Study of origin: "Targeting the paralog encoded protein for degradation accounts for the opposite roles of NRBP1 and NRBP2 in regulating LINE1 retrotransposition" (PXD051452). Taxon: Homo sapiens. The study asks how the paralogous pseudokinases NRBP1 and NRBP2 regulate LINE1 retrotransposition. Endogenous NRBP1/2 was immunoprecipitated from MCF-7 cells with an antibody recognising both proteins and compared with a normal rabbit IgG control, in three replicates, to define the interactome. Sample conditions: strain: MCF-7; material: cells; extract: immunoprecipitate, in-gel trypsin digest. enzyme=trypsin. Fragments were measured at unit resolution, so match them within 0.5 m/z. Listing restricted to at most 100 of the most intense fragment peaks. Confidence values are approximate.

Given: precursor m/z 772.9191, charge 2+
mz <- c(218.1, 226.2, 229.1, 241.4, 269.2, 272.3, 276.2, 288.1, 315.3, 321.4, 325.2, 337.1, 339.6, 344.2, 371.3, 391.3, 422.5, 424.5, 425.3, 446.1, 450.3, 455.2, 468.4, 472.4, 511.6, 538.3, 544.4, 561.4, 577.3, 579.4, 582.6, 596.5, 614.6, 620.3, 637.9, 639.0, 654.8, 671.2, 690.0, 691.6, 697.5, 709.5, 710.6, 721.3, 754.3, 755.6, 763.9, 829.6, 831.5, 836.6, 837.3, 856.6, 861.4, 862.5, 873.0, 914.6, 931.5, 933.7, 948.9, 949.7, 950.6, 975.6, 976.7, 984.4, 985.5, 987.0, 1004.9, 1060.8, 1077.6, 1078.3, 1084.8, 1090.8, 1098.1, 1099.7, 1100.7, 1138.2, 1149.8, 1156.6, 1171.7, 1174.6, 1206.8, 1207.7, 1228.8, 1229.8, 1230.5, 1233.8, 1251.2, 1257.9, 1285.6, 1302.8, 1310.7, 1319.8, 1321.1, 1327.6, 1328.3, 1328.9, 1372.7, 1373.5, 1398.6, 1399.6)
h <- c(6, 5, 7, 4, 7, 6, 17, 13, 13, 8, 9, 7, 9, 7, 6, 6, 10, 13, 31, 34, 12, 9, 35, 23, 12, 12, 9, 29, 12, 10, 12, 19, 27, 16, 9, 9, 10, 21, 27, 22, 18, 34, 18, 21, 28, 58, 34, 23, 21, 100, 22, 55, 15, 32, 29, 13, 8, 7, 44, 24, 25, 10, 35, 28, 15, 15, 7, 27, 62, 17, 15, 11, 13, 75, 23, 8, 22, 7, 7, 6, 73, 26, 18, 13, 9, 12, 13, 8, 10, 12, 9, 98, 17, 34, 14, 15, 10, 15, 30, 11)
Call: (+26)-AKLEQLFQDEVAK
Estimated confidence: very likely
Next best: nothing close
Modifications: an acetaldehyde adduct on the N-terminus | Theoretical neutral mass: 1543.8246 Da | Precursor mass error: -0.6 ppm | Matched intensity: 43% | Protein's organism: Homo sapiens | Measured neutral mass: 1543.824 Da | Residues the ladder does not order: A1-K2
Ions assigned: 218.1 [y(2)]; 226.2 [b(2)]; 321.4 [b(3)-H2O]; 446.1 [y(4)]; 450.3 [b(4)-H2O]; 468.4 [b(4)]; 544.4 [y(5)-NH3]; 561.4 [y(5)]; 579.4 [b(5)-NH3]; 596.5 [b(5)]; 709.5 [b(6)]; 710.6 [b(6) iso1]; 763.9 [precursor-H2O²⁺]; 836.6 [y(7)]; 856.6 [b(7)]; 1077.6 [y(9)]; 1099.7 [b(9)]; 1100.7 [b(9) iso1]; 1206.8 [y(10)]; 1207.7 [y(10) iso1]; 1228.8 [b(10)]; 1229.8 [b(10) iso1]; 1310.7 [b(11)-NH3]; 1319.8 [y(11)]; 1327.6 [b(11)]; 1398.6 [b(12)]; 1399.6 [b(12) iso1]